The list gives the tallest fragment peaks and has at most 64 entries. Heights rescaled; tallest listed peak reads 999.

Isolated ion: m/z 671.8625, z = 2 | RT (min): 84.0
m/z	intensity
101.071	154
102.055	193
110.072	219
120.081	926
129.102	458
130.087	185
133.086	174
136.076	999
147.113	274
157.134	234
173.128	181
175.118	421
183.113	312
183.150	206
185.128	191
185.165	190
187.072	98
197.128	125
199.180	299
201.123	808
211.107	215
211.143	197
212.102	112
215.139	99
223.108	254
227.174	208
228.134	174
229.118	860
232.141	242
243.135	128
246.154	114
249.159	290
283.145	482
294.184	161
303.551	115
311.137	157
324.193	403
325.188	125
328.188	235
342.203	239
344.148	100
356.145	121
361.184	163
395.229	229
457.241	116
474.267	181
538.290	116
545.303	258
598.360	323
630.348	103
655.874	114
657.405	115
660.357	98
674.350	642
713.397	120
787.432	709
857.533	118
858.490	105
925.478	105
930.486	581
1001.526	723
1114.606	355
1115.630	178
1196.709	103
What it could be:
#1 EVLAE(+14.02)LEALEGR | 0.90
Modifications: methylation on E5 | Elemental formula: C58H99N15O21 | Theoretical neutral mass: 1341.7140 Da | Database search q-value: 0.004 | Precursor neutral mass: 1341.710 Da
Labelled peaks: 175.118 [y1] | 232.141 [y2] | 361.184 [y3] | 474.267 [y4] | 545.303 [y5] | 674.350 [y6] | 787.432 [y7] | 930.486 [y8] | 1001.526 [y9] | 1114.606 [y10] | 229.118 [b2] | 342.203 [b3] | 457.241 [y4-NH3] | 211.107 [b2-H2O] | 324.193 [b3-H2O] | 395.229 [b4-H2O] | 538.290 [b5-H2O] | 102.055 [a1] | 201.123 [a2] | 157.134 [int LA-CO] | 185.128 [int LA] | 187.072 [int EG] | 215.139 [int LE-CO] | 243.135 [int LE] | 328.188 [int LAE(+14.02)]

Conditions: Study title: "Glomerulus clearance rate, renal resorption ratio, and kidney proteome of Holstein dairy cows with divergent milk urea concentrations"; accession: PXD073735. Source organism: Bos taurus. Recorded for this sample: strain: German Holstein; material: kidney cortex and medulla; medium: total mixed ration, 15% crude protein. Protein cleavage by trypsin. The peptides were measured on Q Exactive HF.